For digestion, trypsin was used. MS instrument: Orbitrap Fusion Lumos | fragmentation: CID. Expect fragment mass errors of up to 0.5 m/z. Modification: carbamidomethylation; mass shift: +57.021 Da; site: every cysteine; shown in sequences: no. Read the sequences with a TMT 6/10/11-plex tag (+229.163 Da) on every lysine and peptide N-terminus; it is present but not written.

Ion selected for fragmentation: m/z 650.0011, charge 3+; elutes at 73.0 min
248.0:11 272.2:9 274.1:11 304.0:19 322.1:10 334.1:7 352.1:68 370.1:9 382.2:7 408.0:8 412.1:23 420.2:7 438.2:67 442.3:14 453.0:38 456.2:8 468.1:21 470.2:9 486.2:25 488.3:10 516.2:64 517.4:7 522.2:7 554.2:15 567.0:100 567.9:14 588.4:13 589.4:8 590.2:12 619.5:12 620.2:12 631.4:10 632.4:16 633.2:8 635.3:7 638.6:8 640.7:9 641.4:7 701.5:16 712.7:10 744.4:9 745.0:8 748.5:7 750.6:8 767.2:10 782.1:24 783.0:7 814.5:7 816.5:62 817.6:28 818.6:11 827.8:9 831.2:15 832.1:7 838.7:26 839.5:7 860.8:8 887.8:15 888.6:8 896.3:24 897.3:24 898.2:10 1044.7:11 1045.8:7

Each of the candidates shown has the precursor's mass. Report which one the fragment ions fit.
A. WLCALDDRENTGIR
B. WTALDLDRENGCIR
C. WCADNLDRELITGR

WTALDLDRENGCIR, labeled B. Matches (b and y ions) = 3 for A, 13 for B and 2 for C.

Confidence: firm
Fragment ions:
mz,ion
619.5,y5
748.5,y6
453.0,y7^2
567.0,y9^2
767.2,y13^2
588.4,b3
701.5,b4
816.5,b5
1044.7,b7
831.2,b12^2
887.8,b13^2
488.3,y4-17
817.6,b5 13C
1045.8,b7 13C